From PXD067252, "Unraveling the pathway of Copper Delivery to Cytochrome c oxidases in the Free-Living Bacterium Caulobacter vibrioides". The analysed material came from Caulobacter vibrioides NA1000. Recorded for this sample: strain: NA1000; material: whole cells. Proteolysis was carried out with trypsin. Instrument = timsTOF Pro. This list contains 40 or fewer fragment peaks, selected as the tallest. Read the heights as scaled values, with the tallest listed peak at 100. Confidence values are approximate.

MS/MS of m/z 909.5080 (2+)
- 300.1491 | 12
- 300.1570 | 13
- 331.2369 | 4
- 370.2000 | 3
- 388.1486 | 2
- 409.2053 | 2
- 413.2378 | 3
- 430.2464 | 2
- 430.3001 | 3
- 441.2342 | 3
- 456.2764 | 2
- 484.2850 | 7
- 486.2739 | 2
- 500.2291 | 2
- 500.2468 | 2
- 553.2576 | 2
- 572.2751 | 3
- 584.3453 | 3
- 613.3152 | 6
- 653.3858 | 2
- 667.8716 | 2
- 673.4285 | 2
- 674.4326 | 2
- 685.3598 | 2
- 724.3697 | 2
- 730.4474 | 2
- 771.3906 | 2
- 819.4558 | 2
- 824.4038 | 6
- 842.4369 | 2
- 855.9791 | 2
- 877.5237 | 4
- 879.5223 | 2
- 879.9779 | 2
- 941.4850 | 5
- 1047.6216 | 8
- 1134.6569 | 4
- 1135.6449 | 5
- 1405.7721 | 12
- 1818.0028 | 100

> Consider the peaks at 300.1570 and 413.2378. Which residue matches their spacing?
For a gap of 113.0808, the match is leucine or isoleucine (L/I), with residue mass 113.0841.

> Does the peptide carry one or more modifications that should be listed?
Modifications to report: none.

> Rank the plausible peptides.
ALDIAEASAVFGKDVALK - firm, 99%

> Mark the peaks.
300.1570: b3, 331.2369: y3, 413.2378: b4, 430.3001: y4, 484.2850: b5, 613.3152: b6, 667.8716: y13++, 673.4285: y6, 730.4474: y7, 771.3906: b8, 824.4038: b9-H2O, 842.4369: b9, 877.5237: y8, 941.4850: b10, 1047.6216: y10, 1134.6569: y11, 1405.7721: y14, 1818.0028: parent

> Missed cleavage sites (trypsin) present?
1 missed: after K13.

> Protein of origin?
Malate dehydrogenase (mdh, B8GVT2), residues 44 to 61.